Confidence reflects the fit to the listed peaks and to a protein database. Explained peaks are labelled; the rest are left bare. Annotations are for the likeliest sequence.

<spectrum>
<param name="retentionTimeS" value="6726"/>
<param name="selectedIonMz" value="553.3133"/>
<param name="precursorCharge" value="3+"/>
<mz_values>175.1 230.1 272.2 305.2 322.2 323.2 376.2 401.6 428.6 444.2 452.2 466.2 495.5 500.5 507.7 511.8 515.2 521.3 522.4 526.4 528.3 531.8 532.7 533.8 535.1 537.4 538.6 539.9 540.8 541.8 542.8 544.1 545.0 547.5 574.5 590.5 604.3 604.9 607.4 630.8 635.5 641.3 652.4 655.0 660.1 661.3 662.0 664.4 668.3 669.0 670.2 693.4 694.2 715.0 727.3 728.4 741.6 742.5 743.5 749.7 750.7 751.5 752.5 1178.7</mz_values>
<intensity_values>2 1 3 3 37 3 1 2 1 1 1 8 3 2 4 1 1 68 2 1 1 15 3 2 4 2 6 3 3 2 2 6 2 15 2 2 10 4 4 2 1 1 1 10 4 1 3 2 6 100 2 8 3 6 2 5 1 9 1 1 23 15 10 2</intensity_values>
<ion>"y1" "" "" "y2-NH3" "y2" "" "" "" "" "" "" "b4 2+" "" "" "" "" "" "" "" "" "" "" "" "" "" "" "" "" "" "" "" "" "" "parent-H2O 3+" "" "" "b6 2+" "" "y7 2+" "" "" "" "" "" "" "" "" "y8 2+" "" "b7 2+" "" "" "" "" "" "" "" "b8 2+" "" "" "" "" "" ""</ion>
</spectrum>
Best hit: [+229.1629]-TNK[+229.1629]EYLEFR
ID confidence: 0.99
Lower-ranked matches: none found
Precursor mass error: -3.6 ppm
Matched intensity: 42%
Bond coverage: 6 of 8
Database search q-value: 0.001
Protein match: Nipsnap homolog 1 (Nipsnap1, A0A8I6ALY8)
Location: 174-182
Taxon: Rattus norvegicus
Residues whose order the peaks leave open: K3-E4, Y5-L6

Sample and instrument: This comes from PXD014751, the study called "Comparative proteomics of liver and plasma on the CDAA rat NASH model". The sample analysed here came from Rattus norvegicus. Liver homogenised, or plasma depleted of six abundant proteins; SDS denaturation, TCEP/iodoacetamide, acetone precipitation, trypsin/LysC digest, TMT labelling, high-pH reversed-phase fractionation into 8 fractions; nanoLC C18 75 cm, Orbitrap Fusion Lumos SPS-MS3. Conditions of this sample: strain: Han Wistar (RjHan:WI); time: 12 weeks on diet; diet: CDAA and CSAA animals mixed in one TMT plex. Proteins were proteolysed with trypsin. Instrument: Orbitrap Fusion Lumos, CID. MS2 resolution: low (0.5 m/z tolerance).